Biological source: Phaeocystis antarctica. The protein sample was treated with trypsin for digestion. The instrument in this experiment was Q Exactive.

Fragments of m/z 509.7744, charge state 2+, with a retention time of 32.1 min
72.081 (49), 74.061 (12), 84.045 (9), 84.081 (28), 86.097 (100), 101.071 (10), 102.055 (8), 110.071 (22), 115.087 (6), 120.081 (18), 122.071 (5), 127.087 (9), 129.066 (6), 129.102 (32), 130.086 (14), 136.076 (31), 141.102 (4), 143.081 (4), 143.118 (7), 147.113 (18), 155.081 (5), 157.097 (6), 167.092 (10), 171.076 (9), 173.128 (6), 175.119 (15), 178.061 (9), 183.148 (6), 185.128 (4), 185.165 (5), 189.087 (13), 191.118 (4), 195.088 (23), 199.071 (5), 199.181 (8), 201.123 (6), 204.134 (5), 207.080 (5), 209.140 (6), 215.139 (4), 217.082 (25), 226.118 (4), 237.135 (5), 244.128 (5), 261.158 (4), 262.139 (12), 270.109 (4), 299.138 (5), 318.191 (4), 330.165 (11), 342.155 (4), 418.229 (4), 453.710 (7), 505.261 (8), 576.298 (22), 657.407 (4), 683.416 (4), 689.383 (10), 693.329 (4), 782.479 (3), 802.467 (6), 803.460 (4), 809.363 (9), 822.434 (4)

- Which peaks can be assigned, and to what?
  y1 = 147.113, y2 = 262.139, y4 = 418.229, y5 = 505.261, y6 = 576.298, y7 = 689.383, y8 = 802.467, b2 = 217.082, b3 = 330.165, y1-H2O = 129.102, y1-NH3 = 130.086, y2-H2O = 244.128, b2-H2O = 199.071, a1 = 74.061, a2 = 189.087, GV internal = 157.097, IA internal = 185.128, V immonium = 72.081, K-NH3 immonium = 84.081, L/I immonium = 86.097

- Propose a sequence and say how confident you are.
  {"TDLIASGVDK": "99%"}